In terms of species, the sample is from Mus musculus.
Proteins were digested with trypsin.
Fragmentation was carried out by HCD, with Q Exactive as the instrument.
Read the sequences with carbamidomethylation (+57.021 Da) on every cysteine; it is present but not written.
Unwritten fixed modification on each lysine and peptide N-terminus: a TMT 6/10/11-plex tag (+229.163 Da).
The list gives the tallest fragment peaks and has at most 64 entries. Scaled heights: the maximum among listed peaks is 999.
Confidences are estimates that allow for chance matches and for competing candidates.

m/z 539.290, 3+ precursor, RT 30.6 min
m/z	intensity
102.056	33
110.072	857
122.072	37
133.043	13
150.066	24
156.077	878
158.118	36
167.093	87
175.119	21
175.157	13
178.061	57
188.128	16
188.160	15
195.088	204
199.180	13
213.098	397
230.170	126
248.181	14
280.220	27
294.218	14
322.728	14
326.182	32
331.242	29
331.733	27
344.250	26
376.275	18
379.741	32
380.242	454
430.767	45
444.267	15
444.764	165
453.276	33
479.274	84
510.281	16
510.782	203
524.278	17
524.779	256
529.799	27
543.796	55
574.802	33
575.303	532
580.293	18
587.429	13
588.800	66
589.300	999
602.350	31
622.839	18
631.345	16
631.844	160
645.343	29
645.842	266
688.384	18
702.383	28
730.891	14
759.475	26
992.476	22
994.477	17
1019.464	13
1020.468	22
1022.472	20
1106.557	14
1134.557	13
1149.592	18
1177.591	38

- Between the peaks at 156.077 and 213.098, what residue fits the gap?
  Difference 57.021, in line with glycine (G) (residue mass 57.021).

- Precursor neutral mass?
  Multiplying (m/z − 1.00728) by 3 gives a neutral mass of 1614.848 Da.

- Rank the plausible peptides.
  KGDECELLGH [99%]

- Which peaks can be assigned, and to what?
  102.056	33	immonium E
110.072	857	immonium H
122.072	37	?
133.043	13	immonium C(cam)
150.066	24	?
156.077	878	y1
158.118	36	?
167.093	87	?
175.119	21	?
175.157	13	?
178.061	57	?
188.128	16	?
188.160	15	?
195.088	204	y2-H2O
199.180	13	?
213.098	397	y2
230.170	126	intact tag
248.181	14	?
280.220	27	?
294.218	14	b1^2+
322.728	14	b2^2+
326.182	32	y3
331.242	29	?
331.733	27	?
344.250	26	?
376.275	18	?
379.741	32	?
380.242	454	b3^2+
430.767	45	?
444.267	15	?
444.764	165	b4^2+
453.276	33	?
479.274	84	?
510.281	16	?
510.782	203	?
524.278	17	?
524.779	256	b5^2+
529.799	27	?
543.796	55	?
574.802	33	?
575.303	532	?
580.293	18	b6-H2O^2+
587.429	13	b1
588.800	66	?
589.300	999	b6^2+
602.350	31	?
622.839	18	?
631.345	16	?
631.844	160	?
645.343	29	?
645.842	266	b7^2+
688.384	18	?
702.383	28	b8^2+
730.891	14	b9^2+
759.475	26	b3
992.476	22	?
994.477	17	?
1019.464	13	?
1020.468	22	?
1022.472	20	?
1106.557	14	?
1134.557	13	?
1149.592	18	a6
1177.591	38	b6